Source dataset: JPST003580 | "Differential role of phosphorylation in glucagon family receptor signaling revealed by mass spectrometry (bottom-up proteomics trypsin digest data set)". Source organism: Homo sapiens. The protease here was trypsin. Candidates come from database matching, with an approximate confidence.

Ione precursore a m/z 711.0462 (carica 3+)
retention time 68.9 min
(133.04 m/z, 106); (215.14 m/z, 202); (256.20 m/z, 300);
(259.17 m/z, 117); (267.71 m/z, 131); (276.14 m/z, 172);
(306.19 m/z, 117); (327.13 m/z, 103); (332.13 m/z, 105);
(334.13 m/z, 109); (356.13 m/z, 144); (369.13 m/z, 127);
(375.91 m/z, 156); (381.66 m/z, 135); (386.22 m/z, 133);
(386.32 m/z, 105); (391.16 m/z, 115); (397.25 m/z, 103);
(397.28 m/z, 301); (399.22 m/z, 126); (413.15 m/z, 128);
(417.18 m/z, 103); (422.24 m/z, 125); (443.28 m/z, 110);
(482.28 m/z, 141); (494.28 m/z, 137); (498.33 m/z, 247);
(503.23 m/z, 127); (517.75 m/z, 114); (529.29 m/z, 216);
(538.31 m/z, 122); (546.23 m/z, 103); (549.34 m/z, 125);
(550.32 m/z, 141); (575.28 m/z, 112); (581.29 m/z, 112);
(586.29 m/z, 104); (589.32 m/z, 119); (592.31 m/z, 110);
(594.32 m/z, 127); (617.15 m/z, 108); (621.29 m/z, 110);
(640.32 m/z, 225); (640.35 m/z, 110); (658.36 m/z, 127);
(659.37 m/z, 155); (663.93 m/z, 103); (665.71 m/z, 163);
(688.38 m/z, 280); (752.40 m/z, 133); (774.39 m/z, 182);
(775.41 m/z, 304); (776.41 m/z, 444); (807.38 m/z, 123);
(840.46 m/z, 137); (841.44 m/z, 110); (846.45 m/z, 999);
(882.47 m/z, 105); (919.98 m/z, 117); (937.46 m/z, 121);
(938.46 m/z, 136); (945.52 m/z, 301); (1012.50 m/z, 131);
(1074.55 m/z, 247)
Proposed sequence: [+57.0215]-LLLTC[+57.0215]LSQAEVASVWVER (prob. 75%); alternatively something else (prob. 25%)
Peak assignments:
mz,ion
589.32,y4
688.38,y5 +V
775.41,y6 +S
846.45,y7 +A
945.52,y8 +V
1074.55,y9 +E
397.28,b3 +[+57.0215]-LLL
498.33,b4 +T
658.36,b5 +C[+57.0215]
640.35,b5-18
840.46,b7-18
256.20,a2
133.04,Imm-C(cam)